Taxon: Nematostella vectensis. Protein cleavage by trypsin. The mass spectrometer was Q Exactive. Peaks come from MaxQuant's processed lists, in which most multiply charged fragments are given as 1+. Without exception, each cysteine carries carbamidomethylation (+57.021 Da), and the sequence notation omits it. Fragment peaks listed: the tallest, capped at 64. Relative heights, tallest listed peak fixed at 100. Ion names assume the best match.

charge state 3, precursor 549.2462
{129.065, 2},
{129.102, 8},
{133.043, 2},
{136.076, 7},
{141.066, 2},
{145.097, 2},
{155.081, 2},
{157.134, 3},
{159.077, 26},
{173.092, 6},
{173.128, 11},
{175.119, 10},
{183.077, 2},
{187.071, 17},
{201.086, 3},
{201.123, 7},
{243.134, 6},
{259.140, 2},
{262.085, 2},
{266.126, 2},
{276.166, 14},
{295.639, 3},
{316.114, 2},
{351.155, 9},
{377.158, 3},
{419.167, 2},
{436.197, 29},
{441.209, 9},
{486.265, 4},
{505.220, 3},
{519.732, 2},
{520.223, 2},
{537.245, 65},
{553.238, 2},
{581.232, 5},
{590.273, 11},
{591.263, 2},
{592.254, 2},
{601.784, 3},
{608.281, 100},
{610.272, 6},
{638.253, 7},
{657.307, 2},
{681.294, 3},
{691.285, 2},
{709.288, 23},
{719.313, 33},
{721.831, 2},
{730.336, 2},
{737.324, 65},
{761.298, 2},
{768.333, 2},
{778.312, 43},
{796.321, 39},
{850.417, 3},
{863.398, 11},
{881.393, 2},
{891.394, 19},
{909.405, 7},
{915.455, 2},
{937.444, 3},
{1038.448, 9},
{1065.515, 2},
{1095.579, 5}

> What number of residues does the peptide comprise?
15 amino acid residues.

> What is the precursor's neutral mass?
1644.717 Da, which is the difference m/z − 1.00728 multiplied by 3.

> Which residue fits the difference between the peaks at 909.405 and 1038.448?
They sit 129.043 apart, and that matches glutamate (E) (residue mass 129.043).

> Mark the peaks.
175.119 → y1+
276.166 → y2+
436.197 → y3+
537.245 → y4+
608.281 → y5+
737.324 → y6+
937.444 → y8+
601.784 → y11++
730.336 → y13++
187.071 → b2+
316.114 → b3+
581.232 → b5+
638.253 → b6+
709.288 → b7+
796.321 → b8+
909.405 → b9+
1038.448 → b10+
519.732 → b10++
259.140 → y2-NH3+
419.167 → y3-NH3+
520.223 → y4-NH3+
590.273 → y5-H2O+
295.639 → y5-H2O++
719.313 → y6-H2O+
691.285 → b7-H2O+
778.312 → b8-H2O+
891.394 → b9-H2O+
159.077 → a2+
553.238 → a5+
681.294 → a7+
129.065 → int(GA)
145.097 → int(AT-CO)
155.081 → int(AT-H2O)
173.092 → int(AT)
173.128 → int(SL-CO)
183.077 → int(AE-H2O)
201.086 → int(AE)
201.123 → int(SL)
243.134 → int(LE)
262.085 → int(TC)
266.126 → int(QH)
133.043 → C(cam) immonium

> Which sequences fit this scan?
DAEQHGASLEATCTR
Estimated confidence: 0.99
Other candidates: n/a

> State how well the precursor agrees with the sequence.
m/z calculated: 549.2460. Resulting error: +0.3 ppm.

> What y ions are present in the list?
y1, y2, y3, y4, y5, y6, y8, y11 and y13.

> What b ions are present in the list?
b2, b3, b5, b6, b7, b8, b9 and b10.